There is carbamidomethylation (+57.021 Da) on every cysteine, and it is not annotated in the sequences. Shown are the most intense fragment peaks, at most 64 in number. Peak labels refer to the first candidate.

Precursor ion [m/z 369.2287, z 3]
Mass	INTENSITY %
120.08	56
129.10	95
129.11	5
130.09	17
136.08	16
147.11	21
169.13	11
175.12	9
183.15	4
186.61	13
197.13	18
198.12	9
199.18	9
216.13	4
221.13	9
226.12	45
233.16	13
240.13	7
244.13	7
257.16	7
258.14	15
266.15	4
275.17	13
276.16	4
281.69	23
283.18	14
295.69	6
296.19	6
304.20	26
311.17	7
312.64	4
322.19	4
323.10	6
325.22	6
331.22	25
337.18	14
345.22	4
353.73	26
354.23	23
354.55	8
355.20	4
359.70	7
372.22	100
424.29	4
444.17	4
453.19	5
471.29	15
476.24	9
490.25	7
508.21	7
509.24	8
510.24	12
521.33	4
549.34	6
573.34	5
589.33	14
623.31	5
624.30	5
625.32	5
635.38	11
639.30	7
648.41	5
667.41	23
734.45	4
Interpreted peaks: [(129.10, "y1-H2O"), (130.09, "y1-NH3"), (147.11, "y1"), (186.61, "y3 2+"), (257.16, "y2-H2O"), (258.14, "y2-NH3"), (275.17, "y2"), (283.18, "a3"), (296.19, "PVV internal"), (311.17, "b3"), (325.22, "T(-h2o)IK internal"), (372.22, "y3"), (424.29, "KPVV internal"), (471.29, "y4"), (635.38, "b6"), (667.41, "y6"), (734.45, "b7")]
Possible identities:
1) NT(-h2o)IKPVVPQK [85%]
Modifications: dehydration on T2; Chemical formula: C51H88N14O13; Intensity explained: 42%; Protein's organism: Caenorhabditis elegans; Order not fixed by the main ion series: N1-I3, P5-V6

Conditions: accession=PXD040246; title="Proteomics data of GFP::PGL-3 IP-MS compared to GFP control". The sample was taken from Caenorhabditis elegans. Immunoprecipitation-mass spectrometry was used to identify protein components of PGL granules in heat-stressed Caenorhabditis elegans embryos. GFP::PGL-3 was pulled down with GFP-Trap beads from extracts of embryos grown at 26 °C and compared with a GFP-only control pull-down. Conditions of this sample: material: embryos; treatment: heat stress (26 °C); extract: GFP-Trap immunoprecipitation. The peptides result from digestion with trypsin. These are HCD spectra acquired on Orbitrap Exploris 480.